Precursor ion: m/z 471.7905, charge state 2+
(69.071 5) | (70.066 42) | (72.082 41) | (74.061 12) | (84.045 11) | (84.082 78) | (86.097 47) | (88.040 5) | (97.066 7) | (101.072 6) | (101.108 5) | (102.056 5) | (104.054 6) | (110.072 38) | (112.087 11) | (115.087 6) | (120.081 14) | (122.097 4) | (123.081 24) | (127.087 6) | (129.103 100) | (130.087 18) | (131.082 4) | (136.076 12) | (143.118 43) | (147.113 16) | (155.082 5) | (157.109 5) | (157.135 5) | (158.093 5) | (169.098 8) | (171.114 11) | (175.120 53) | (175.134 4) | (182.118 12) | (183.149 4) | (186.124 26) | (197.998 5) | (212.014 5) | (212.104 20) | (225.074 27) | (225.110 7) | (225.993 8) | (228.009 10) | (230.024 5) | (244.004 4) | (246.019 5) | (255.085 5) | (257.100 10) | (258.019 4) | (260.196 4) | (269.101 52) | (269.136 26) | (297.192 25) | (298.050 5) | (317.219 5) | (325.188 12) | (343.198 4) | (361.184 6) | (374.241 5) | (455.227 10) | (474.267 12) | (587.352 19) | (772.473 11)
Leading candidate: AVGKLLADR
Match confidence: confident, 99%
Modified residues: none
Calculated monoisotopic mass: 941.5658 Da
Precursor error: +0.7 ppm
Share of listed intensity explained: 35%
Cleavages seen: 5 of 8
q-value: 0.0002
Protein: Large ribosomal subunit protein uL18 (rplR, A0A0K2G9N2)
Position in protein: 77-85
Organism: Nitrospira moscoviensis
Stretches of unproven order: A1-V2, G3-K4, A7-D8
Labelled peaks:
(69.071 5) unknown | (70.066 42) unknown | (72.082 41) immonium V | (74.061 12) unknown | (84.045 11) unknown | (84.082 78) immonium K-17 | (86.097 47) immonium L/I | (88.040 5) immonium D | (97.066 7) unknown | (101.072 6) unknown | (101.108 5) immonium K | (102.056 5) unknown | (104.054 6) unknown | (110.072 38) unknown | (112.087 11) immonium R-17 | (115.087 6) unknown | (120.081 14) unknown | (122.097 4) unknown | (123.081 24) unknown | (127.087 6) unknown | (129.103 100) unknown | (130.087 18) unknown | (131.082 4) unknown | (136.076 12) unknown | (143.118 43) a2 | (147.113 16) unknown | (155.082 5) unknown | (157.109 5) y1-18 | (157.135 5) unknown | (158.093 5) y1-17 | (169.098 8) unknown | (171.114 11) b2 | (175.120 53) y1 | (175.134 4) unknown | (182.118 12) unknown | (183.149 4) unknown | (186.124 26) unknown | (197.998 5) unknown | (212.014 5) unknown | (212.104 20) unknown | (225.074 27) unknown | (225.110 7) unknown | (225.993 8) unknown | (228.009 10) unknown | (230.024 5) unknown | (244.004 4) unknown | (246.019 5) unknown | (255.085 5) unknown | (257.100 10) unknown | (258.019 4) unknown | (260.196 4) unknown | (269.101 52) unknown | (269.136 26) unknown | (297.192 25) unknown | (298.050 5) unknown | (317.219 5) unknown | (325.188 12) unknown | (343.198 4) unknown | (361.184 6) y3 | (374.241 5) unknown | (455.227 10) unknown | (474.267 12) y4 | (587.352 19) y5 | (772.473 11) y7

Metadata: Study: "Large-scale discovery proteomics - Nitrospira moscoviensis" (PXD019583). This one is from Nitrospira moscoviensis. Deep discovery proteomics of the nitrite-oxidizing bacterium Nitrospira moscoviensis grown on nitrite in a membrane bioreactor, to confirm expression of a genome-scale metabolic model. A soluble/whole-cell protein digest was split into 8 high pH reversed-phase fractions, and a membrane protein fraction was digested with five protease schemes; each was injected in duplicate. Sample details: strain: M-1; genome: NZ_CP011801.1; material: cells; medium: NOB mineral salts medium with nitrite; setting: membrane bioreactor, steady state; extract: membrane protein fraction (DDM solubilised). The digestion used trypsin. Mass spectrometer used: Q Exactive.